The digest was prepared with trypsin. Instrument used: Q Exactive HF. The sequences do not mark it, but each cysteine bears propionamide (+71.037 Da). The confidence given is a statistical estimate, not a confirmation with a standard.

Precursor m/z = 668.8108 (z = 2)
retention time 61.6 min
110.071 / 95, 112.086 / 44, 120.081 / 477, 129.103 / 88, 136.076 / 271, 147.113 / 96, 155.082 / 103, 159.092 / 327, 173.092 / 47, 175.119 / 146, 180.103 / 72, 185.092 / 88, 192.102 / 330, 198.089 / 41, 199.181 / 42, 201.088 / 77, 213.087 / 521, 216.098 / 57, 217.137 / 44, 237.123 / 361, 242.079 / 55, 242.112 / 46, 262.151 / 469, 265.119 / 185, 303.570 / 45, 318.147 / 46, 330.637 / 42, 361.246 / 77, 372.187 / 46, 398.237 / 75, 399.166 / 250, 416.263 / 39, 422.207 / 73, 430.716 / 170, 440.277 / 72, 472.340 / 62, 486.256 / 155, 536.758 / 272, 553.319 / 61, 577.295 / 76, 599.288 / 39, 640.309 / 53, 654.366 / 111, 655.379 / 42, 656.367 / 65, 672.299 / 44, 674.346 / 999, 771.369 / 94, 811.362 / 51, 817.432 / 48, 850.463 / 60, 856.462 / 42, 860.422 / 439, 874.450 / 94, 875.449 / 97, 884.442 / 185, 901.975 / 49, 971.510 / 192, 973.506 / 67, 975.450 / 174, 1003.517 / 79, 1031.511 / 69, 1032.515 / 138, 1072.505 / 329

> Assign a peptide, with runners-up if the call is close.
- YTPDWPSLDSR [99%]

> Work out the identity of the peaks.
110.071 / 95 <none>, 112.086 / 44 <immonium R-NH3>, 120.081 / 477 <none>, 129.103 / 88 <none>, 136.076 / 271 <immonium Y>, 147.113 / 96 <none>, 155.082 / 103 <none>, 159.092 / 327 <immonium W>, 173.092 / 47 <none>, 175.119 / 146 <y1>, 180.103 / 72 <none>, 185.092 / 88 <PS internal>, 192.102 / 330 <none>, 198.089 / 41 <none>, 199.181 / 42 <none>, 201.088 / 77 <none>, 213.087 / 521 <PD internal>, 216.098 / 57 <none>, 217.137 / 44 <none>, 237.123 / 361 <a2>, 242.079 / 55 <none>, 242.112 / 46 <none>, 262.151 / 469 <y2>, 265.119 / 185 <b2>, 303.570 / 45 <none>, 318.147 / 46 <none>, 330.637 / 42 <none>, 361.246 / 77 <none>, 372.187 / 46 <none>, 398.237 / 75 <none>, 399.166 / 250 <PDW internal>, 416.263 / 39 <none>, 422.207 / 73 <y7-NH3++>, 430.716 / 170 <y7++>, 440.277 / 72 <none>, 472.340 / 62 <none>, 486.256 / 155 <none>, 536.758 / 272 <y9++>, 553.319 / 61 <none>, 577.295 / 76 <y5>, 599.288 / 39 <none>, 640.309 / 53 <none>, 654.366 / 111 <none>, 655.379 / 42 <none>, 656.367 / 65 <none>, 672.299 / 44 <none>, 674.346 / 999 <y6>, 771.369 / 94 <none>, 811.362 / 51 <none>, 817.432 / 48 <none>, 850.463 / 60 <none>, 856.462 / 42 <none>, 860.422 / 439 <y7>, 874.450 / 94 <none>, 875.449 / 97 <none>, 884.442 / 185 <none>, 901.975 / 49 <none>, 971.510 / 192 <none>, 973.506 / 67 <none>, 975.450 / 174 <y8>, 1003.517 / 79 <none>, 1031.511 / 69 <none>, 1032.515 / 138 <none>, 1072.505 / 329 <y9>

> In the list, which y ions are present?
y1, y2, y5, y6, y7, y8 and y9.

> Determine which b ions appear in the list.
b2.

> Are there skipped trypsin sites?
Zero.

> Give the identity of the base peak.
Ion: y6. m/z: 674.346. Corresponds to the last 6 residues (PSLDSR), charge 1+.